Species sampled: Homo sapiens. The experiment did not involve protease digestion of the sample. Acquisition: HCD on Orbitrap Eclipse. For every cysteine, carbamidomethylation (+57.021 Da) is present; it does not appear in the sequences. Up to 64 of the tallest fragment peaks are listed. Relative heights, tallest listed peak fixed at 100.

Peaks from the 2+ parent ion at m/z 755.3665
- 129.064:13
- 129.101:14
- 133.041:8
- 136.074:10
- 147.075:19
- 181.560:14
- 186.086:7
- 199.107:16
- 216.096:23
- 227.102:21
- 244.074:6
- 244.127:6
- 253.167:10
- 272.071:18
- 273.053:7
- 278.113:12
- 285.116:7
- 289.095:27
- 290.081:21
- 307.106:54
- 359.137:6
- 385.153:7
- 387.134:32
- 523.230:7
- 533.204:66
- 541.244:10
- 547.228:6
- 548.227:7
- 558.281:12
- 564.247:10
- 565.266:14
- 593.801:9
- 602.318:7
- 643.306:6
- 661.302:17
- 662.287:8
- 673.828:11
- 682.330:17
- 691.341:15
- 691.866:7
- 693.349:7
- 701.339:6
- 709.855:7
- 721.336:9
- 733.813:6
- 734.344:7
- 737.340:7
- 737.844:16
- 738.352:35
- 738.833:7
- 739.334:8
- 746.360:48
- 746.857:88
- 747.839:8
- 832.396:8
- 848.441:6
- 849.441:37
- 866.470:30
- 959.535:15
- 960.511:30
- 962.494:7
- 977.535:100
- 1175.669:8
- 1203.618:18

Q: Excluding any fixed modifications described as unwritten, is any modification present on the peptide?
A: Negative.

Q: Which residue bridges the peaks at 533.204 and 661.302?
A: Gap: 128.098 | Match: lysine (K) | Residue mass: 128.095

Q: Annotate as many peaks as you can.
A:
y1-H2O	129.064
Imm-C(cam)	133.041
Imm-Y	136.074
y1	147.075
int(PE-CO)	199.107
int(PE)	227.102
b2-NH3	272.071
b2	289.095
y2-NH3	290.081
y2	307.106
b3-NH3	385.153
int(PEC)	387.134
y4	533.204
b4	558.281
b9-NH3²⁺	593.801
b9²⁺	602.318
y5	661.302
b10-NH3²⁺	673.828
b10²⁺	682.330
y10²⁺	691.341
a5	693.349
b5	721.336
precursor-H2O²⁺	746.360
precursor-NH3²⁺	746.857
b6	849.441
b7-H2O	959.535
b7-NH3	960.511
b7	977.535
b9	1203.618

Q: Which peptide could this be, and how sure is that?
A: QCLRYKKPECQ (0.99)

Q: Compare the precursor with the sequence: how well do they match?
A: By calculation the m/z is 755.3687, which means an error of -2.9 ppm.